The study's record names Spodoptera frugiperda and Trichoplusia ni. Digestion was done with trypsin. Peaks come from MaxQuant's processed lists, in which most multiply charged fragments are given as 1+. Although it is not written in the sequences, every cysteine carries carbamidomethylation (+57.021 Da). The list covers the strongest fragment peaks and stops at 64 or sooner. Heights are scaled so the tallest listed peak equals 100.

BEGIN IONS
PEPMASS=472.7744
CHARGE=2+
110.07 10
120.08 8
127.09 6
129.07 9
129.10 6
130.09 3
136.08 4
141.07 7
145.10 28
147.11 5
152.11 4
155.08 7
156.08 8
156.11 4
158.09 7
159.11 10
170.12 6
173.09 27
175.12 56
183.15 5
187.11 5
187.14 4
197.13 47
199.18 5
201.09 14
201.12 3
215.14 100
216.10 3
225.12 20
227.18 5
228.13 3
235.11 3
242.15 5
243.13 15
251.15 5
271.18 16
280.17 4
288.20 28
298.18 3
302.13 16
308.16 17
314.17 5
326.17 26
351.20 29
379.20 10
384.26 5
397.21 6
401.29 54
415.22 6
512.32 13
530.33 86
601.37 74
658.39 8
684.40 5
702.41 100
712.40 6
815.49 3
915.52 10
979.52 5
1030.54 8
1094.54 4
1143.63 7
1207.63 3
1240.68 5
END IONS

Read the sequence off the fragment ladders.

Since the precursor at m/z 472.7744 has charge 2+, its neutral mass is 943.534 Da.

The y series goes from the C-terminus, and its starting value is water plus a proton (19.018):
y1 175.12: +156.10 = R
y2 288.20: +113.08 = L/I
y3 401.29: +113.09 = L/I
y4 530.33: +129.04 = E
y5 601.37: +71.04 = A
y6 702.41: +101.04 = T
y7 815.49: +113.08 = L/I
Last y ion to whole peptide (MH+): 129.05 = E

The b ions, taken from the N-terminus, build up from a proton (1.007):
b2 243.13: +242.12 = tentatively E + L/I, or K + N, order unknown
b4 415.22: +172.09 = tentatively A + T, order unknown

The peptide ELTAEILR is the match, with a theoretical mass of 943.534 Da. The mass differences alone cannot distinguish L from I.

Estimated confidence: 99%
Ions assigned: {"y1": 175.12, "y2": 288.20, "y3": 401.29, "y4": 530.33, "y5": 601.37, "y6": 702.41, "y7": 815.49, "b2": 243.13, "b4": 415.22, "y1-NH3": 158.09, "y2-NH3": 271.18, "y3-NH3": 384.26, "y4-H2O": 512.32, "y6-H2O": 684.40, "b2-H2O": 225.12, "b3-H2O": 326.17, "b4-H2O": 397.21, "a2": 215.14, "int. TA-CO": 145.10, "int. TA-H2O": 155.08, "int. TA": 173.09, "int. IL-CO": 199.18, "int. AE": 201.09, "int. IL": 227.18, "int. TAE": 302.13, "int. AEI": 314.17}